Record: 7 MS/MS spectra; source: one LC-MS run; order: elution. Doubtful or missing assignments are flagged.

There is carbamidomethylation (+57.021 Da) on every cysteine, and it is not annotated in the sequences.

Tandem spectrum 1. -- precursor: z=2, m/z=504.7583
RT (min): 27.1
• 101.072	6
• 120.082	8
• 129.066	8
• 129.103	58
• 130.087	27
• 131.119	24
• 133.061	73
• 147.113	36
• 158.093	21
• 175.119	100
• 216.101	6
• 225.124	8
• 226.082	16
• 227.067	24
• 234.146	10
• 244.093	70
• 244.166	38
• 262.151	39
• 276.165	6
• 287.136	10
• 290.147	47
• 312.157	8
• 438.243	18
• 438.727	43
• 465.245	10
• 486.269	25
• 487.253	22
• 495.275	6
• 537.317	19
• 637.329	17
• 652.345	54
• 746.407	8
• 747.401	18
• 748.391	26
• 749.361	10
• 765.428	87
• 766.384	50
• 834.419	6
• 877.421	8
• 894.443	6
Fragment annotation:
147.113 y1 +K
234.146 y2 +S
537.317 y4 +RF
652.345 y5 +D
765.428 y6 +I
244.093 b2 +DQ
129.103 y1-H2O
130.087 y1-NH3
438.243 y7-H2O(2+)
226.082 b2-H2O
227.067 b2-NH3
216.101 a2
101.072 imm(Q)
120.082 imm(F)
Candidate: DQIDRFSK (99%)

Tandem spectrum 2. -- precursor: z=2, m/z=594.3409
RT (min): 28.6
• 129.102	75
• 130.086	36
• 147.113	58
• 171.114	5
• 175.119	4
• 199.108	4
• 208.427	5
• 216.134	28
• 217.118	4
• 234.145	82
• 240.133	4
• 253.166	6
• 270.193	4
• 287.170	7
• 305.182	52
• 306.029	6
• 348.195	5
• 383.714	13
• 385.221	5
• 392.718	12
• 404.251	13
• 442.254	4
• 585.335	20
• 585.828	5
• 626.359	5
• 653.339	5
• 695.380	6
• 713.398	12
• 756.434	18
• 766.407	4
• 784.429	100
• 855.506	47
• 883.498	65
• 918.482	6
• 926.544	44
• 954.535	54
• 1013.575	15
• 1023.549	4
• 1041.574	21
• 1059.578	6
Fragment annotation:
147.113 y1 +K
234.145 y2 +S
305.182 y3 +A
404.251 y4 +V
918.482 y9
270.193 b2 +IR
385.221 b3 +D
626.359 b5 +QL
713.398 b6 +S
784.429 b7 +A
392.718 b7(2+)
883.498 b8 +V
442.254 b8(2+)
954.535 b9 +A
1041.574 b10 +S
129.102 y1-H2O
130.086 y1-NH3
216.134 y2-H2O
217.118 y2-NH3
287.170 y3-H2O
253.166 b2-NH3
695.380 b6-H2O
348.195 b6-H2O(2+)
766.407 b7-H2O
383.714 b7-H2O(2+)
1023.549 b10-H2O
756.434 a7
855.506 a8
926.544 a9
1013.575 a10
585.335 p-H2O(2+)
585.828 p-NH3(2+)
171.114 internal-AV
Candidate: IRDQLSAVASK (99%)

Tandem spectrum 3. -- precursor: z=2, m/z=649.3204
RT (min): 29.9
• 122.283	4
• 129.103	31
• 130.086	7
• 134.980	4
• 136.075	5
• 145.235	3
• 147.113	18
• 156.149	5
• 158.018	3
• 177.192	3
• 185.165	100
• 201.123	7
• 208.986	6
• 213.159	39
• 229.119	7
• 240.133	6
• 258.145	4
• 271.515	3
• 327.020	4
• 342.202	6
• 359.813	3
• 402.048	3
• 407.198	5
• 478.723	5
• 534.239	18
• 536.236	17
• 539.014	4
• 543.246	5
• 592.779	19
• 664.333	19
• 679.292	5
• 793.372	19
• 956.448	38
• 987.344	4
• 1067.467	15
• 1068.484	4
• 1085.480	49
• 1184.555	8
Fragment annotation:
147.113 y1 +K
407.198 y3 +ME
536.236 y4 +E
664.333 y5 +K
793.372 y6 +E
478.723 y7(2+) +Y
1085.480 y8 +E
543.246 y8(2+)
1184.555 y9 +V
592.779 y9(2+)
213.159 b2 +IV
342.202 b3 +E
129.103 y1-H2O
130.086 y1-NH3
258.145 y2-H2O
1067.467 y8-H2O
534.239 y8-H2O(2+)
185.165 a2
201.123 internal-VE-CO
229.119 internal-VE
136.075 imm(Y)
Candidate: IVEYEKEMEK (99%)

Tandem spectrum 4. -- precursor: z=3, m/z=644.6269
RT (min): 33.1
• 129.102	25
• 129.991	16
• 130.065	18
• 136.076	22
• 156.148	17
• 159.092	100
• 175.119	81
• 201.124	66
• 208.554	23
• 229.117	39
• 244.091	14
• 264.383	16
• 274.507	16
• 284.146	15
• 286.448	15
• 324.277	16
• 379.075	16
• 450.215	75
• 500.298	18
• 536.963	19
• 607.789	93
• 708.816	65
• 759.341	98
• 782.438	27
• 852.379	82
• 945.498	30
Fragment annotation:
175.119 y1 +R
450.215 y7(2+)
607.789 y10(2+) +TVD
708.816 y12(2+) +SD
759.341 y13(2+) +T
852.379 y14(2+) +W
229.117 b2 +VE
201.124 a2
244.091 internal-NE
159.092 imm(W)
Candidate: VEWTSDTVDNEHMGRR (90%)

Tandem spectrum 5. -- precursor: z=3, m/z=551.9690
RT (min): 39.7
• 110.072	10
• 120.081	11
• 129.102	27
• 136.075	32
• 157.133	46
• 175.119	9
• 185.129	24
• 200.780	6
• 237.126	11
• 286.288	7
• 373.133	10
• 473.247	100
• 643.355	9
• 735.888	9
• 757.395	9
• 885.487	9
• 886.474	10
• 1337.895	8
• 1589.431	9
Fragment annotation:
175.119 y1 +R
473.247 y4 +PSN
237.126 y4(2+)
643.355 y6 +GI
757.395 y7 +N
885.487 y8 +K
185.129 b2 +AL
157.133 a2
373.133 internal-DQE
Candidate: ALIDQEVKNGIPSNR (90%)

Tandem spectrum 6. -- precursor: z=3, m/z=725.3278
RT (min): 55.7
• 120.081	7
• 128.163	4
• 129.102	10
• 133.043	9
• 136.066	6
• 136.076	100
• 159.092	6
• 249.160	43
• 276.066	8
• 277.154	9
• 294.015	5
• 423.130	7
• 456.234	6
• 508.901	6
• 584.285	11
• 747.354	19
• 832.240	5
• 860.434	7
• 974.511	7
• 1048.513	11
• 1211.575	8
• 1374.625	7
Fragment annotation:
456.234 y4
584.285 y5 +Q
747.354 y6 +Y
860.434 y7 +L
1048.513 y9 +TS
1211.575 y10 +Y
1374.625 y11 +Y
277.154 b2 +YL
249.160 a2
276.066 internal-CD
423.130 internal-CDF
120.081 imm(F)
133.043 imm(C(cam))
136.076 imm(Y)
Candidate: YLCDFTYYTSLYQSHGR (99%)

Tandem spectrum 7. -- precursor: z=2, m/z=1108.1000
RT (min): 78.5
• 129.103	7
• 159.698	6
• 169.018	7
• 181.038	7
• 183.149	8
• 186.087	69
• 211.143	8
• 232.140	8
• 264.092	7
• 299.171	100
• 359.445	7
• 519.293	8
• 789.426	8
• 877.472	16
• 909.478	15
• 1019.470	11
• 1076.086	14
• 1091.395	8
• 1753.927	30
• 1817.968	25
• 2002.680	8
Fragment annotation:
519.293 y5
909.478 y16(2+)
186.087 b2 +GQ
299.171 b3 +L
129.103 y1-H2O
183.149 internal-PL-CO
211.143 internal-PL
Candidate: GQLVPLETVLDM[+15.9949]LRDAMVAK (50%); alternatively GQLVPLETVLDMLRDAM[+15.9949]VAK (5%)
The doubt is over which residue is modified.

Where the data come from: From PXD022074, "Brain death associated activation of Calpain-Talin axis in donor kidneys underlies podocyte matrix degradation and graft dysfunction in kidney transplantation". The origin of the sample is Homo sapiens. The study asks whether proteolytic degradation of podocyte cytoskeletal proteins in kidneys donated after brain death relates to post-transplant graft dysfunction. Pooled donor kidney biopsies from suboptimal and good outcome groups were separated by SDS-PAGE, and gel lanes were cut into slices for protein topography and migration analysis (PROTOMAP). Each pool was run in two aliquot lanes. Sample conditions: run type: fraction series; material: kidney cortex biopsy, pooled; fraction: gel slice 20. The digesting enzyme was trypsin. Instrument used: Q Exactive HF.